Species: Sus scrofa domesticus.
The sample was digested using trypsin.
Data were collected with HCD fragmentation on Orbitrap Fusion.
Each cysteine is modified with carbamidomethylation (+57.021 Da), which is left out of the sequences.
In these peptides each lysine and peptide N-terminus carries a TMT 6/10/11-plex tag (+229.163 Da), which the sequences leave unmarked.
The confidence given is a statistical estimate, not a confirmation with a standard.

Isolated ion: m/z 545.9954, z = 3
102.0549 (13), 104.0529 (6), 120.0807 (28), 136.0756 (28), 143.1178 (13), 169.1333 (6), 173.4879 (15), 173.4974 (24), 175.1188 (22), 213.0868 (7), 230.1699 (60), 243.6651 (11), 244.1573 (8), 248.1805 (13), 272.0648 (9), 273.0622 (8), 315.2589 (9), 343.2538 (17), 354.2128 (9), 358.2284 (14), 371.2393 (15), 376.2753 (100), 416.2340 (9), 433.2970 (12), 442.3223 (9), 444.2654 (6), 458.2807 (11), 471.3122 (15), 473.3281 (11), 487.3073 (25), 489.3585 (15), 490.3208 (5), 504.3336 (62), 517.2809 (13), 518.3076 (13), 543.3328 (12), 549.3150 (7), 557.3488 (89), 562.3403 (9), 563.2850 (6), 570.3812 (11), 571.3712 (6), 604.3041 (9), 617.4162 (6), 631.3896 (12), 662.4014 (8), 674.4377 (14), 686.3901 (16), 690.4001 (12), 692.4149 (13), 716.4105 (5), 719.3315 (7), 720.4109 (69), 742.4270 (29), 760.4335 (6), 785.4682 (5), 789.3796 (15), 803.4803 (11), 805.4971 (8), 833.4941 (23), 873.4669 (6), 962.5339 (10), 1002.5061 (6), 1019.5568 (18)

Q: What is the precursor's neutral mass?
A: Subtract 1.00728 from the m/z and multiply the result by 3: 1634.964 Da.

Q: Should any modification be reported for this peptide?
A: The answer is no.

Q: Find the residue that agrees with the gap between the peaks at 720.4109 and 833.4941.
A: gap=113.0832; residue=leucine or isoleucine (L/I); residue mass=113.0841

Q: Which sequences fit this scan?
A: LVDYLEGIQK (prob. 99%)

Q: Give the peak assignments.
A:
102.0549  imm(E)
136.0756  imm(Y)
230.1699  cleaved tag
244.1573  y2-17^2
315.2589  a1
343.2538  b1
376.2753  y1
442.3223  b2
487.3073  y2-17
504.3336  y2
557.3488  b3
617.4162  y3
674.4377  y4
692.4149  a4
720.4109  b4
785.4682  y5-18
803.4803  y5
805.4971  a5
833.4941  b5
962.5339  b6
1019.5568  b7